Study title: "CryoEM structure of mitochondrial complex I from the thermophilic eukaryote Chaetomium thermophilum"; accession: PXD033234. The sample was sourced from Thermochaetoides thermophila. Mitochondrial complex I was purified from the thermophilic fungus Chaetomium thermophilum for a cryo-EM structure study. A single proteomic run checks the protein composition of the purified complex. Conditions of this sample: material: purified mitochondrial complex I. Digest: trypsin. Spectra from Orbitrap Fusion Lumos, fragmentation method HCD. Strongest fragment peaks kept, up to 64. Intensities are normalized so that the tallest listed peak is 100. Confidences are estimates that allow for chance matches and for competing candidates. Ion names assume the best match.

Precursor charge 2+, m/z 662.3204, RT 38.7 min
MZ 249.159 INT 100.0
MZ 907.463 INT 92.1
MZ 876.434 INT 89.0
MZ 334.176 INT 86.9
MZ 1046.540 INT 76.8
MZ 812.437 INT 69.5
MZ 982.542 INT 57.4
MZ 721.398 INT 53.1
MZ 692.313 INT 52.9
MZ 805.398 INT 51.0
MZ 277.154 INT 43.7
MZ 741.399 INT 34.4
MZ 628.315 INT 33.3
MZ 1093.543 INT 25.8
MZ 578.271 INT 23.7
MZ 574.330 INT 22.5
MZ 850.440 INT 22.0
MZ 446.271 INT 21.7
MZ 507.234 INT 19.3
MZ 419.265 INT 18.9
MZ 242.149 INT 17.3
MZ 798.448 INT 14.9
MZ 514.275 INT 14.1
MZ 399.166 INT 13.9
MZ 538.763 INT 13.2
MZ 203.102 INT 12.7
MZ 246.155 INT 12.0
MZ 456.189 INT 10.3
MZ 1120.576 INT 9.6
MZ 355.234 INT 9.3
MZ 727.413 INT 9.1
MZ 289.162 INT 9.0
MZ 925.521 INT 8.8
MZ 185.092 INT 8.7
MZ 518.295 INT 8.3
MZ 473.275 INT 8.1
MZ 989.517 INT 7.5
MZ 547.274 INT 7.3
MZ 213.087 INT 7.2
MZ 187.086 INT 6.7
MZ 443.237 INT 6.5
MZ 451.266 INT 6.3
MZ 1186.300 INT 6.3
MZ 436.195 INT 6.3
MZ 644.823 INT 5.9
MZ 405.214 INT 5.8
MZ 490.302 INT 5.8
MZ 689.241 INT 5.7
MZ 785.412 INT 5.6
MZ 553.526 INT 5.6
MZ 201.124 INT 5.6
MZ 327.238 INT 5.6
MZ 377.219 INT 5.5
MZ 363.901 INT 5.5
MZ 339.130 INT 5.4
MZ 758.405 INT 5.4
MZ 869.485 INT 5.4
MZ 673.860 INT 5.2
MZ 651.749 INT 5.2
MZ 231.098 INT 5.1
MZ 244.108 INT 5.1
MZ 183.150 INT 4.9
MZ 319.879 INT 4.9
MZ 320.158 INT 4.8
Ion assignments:
y2	246.155
y4	446.271
y5	574.330
y6	721.398
y7	850.440
y8	907.463
y9	1093.543
y9++	547.274
b2	231.098
y9-NH3++	538.763
b2-H2O	213.087
b3-H2O	399.166
b4-H2O	456.189
a2	203.102
Leading candidate: ETWGEFQSIAR
Est. probability: 99%
Modified residues: none
Calculated mass: 1322.6255 Da
Error: +0.6 ppm
Explained intensity: 24%
Backbone bonds with an ion: 7 of 10
Source protein: Uncharacterized protein (CTHT_0040010, G0S8Q9)
Protein positions: 143-153
Organism: Chaetomium thermophilum
Observed mass: 1322.626 Da
Residues the ladder does not order: E1-T2, S8-I9, A10-R11
Probable second peptide in the scan: YLGLALNAAM(ox)GGR, 2+, precursor 661.85. Ions: b2 277.154, y3 289.162, b3 334.176, y4 436.195, y5 507.234, b5 518.295, y6 578.271, y7 692.313, y8 805.398, y9 876.434, y10 989.517, y11 1046.540